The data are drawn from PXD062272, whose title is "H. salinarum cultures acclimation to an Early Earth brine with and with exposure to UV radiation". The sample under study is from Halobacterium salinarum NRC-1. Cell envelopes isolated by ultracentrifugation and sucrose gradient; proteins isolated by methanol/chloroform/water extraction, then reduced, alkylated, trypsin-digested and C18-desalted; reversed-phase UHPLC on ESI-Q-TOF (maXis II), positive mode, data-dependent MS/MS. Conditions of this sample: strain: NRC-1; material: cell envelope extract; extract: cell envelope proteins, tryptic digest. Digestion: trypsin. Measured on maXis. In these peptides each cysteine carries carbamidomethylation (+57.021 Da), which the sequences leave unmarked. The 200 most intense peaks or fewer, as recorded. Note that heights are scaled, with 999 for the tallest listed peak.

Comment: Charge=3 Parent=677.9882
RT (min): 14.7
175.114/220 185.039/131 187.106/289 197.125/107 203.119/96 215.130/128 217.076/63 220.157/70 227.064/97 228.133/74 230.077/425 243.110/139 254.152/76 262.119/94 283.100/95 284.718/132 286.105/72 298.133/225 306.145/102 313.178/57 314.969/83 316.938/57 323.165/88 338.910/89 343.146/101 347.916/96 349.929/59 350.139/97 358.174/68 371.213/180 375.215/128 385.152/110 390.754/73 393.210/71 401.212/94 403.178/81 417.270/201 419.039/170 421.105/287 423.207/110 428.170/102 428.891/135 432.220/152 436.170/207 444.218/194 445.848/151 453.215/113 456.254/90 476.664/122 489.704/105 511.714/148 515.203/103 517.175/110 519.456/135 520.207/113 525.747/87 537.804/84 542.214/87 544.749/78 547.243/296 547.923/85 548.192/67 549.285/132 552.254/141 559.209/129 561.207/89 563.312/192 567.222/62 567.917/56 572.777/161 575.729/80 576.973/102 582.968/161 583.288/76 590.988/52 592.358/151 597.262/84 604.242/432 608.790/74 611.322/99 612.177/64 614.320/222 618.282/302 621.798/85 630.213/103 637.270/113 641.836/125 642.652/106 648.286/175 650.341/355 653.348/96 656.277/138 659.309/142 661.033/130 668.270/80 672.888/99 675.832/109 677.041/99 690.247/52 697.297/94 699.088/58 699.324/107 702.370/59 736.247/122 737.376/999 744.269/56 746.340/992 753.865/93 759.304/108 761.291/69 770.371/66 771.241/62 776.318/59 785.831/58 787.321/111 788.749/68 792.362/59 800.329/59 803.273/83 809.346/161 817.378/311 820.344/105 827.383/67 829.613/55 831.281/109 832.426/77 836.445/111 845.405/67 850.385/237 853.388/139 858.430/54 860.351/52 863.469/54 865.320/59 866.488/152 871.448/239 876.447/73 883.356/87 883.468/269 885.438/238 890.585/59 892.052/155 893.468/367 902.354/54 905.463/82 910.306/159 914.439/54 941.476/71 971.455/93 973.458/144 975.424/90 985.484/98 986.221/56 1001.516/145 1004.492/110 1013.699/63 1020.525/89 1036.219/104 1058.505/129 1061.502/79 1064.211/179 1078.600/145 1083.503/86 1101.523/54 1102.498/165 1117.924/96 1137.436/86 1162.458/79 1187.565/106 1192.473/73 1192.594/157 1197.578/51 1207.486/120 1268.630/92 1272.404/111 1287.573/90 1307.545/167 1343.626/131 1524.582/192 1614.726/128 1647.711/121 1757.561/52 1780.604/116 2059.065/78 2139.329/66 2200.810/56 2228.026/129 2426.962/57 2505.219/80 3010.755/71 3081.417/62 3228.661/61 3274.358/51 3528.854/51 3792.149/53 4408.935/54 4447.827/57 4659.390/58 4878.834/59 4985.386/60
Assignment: ASGQVSESVQEIAGAADEQR
Match confidence: secure
Molecular formula: C81H134N26O35
Calculated mass: 2030.9505 Da
Matched intensity: 7%
Bonds covered: 7 of 19
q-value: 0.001
Precursor neutral mass: 2030.943 Da
Residues the ladder does not order: A1-V9, A13-A15, E18-R20
Identified fragments: 817.378 y8, 618.282 y5, 547.243 y4, 1102.498 b11, 432.220 y3, 973.458 b10, 1187.565 y11, 845.405 b9, 827.383 b9-H2O, 1197.578 b12-H2O